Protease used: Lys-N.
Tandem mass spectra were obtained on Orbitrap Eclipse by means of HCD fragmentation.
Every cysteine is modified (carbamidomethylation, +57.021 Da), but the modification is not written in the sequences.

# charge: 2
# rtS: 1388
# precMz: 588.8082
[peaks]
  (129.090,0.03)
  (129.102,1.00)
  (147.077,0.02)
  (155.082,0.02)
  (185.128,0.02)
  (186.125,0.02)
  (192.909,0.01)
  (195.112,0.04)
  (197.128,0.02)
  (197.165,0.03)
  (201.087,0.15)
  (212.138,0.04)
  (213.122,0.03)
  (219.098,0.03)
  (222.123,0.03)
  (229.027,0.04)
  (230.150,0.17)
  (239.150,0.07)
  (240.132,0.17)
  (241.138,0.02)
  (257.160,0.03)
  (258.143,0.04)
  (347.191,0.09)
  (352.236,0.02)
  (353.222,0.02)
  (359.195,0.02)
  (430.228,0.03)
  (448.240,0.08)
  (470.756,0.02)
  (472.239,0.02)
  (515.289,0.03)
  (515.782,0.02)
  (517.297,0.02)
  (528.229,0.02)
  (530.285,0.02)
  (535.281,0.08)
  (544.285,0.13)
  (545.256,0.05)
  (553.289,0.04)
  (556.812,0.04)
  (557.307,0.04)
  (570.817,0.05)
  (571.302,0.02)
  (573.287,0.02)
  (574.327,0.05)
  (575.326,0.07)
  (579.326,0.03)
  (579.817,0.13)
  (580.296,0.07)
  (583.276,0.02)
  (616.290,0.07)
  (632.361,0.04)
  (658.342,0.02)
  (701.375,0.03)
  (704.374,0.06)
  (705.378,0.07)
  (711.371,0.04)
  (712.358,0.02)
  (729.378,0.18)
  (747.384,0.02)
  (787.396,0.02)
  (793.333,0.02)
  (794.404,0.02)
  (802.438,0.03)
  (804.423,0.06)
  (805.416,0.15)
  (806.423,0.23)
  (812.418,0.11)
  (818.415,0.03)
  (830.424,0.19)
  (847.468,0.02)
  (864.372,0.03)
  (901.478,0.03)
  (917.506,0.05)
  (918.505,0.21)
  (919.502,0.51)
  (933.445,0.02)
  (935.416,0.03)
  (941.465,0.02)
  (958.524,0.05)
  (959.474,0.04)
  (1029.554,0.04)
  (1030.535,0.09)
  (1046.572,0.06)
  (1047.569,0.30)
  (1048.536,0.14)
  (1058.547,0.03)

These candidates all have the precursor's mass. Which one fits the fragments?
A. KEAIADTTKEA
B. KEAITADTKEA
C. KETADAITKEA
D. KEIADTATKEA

C fits best.

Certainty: 99%
Fragment annotation: [(830.424, "b8"), (729.378, "b7"), (240.132, "b2-H2O"), (230.150, "a2"), (201.087, "y2-H2O"), (1048.536, "y10"), (544.285, "b10^2"), (812.418, "b8-H2O"), (347.191, "y3"), (448.240, "y4"), (535.281, "b10-H2O^2"), (616.290, "b6"), (580.296, "precursor-NH3^2"), (958.524, "b9"), (545.256, "b5"), (632.361, "y6"), (711.371, "b7-H2O"), (258.143, "b2"), (818.415, "y8"), (901.478, "y9-H2O"), (219.098, "y2"), (430.228, "b4"), (712.358, "b7-NH3"), (747.384, "y7"), (359.195, "b3"), (528.229, "b5-NH3"), (470.756, "b9-H2O^2")]